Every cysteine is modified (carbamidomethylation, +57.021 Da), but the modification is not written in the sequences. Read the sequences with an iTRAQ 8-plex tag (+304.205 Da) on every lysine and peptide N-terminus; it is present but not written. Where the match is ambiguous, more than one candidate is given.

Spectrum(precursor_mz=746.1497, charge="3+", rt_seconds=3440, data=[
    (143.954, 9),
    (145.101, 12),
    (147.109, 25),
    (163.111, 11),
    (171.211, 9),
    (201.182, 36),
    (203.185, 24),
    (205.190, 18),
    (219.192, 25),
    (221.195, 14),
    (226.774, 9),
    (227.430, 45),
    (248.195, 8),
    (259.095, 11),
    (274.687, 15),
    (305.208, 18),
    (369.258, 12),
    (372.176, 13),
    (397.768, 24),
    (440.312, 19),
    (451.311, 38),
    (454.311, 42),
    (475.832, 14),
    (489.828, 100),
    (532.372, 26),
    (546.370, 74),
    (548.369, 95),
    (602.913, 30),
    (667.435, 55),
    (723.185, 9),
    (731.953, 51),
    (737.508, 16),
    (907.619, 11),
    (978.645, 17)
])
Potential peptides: {"KGLALLEELLPK": "99%"}
Modifications: only the fixed ones | Chemical formula: C83[13C]21H182N23[15N]3O26 | Monoisotopic mass: 2235.4334 Da | Cleavages seen: 10 of 11 | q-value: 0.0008 | Residues whose order the peaks leave open: none
Explained peaks: 489.828 b4++ | 548.369 y2 | 546.370 b5++ | 667.435 b7++ | 731.953 b8++ | 454.311 b3++ | 451.311 y1 | 602.913 b6++ | 397.768 b2++ | 305.208 whole tag | 978.645 b4 | 737.508 b1 | 274.687 y2++ | 372.176 internal-LEE | 369.258 b1++ | 907.619 b3

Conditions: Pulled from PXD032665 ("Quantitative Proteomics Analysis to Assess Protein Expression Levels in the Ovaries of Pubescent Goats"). Sample from Capra hircus. Digestion of the proteins employed trypsin. The measurements were made on Q Exactive HF.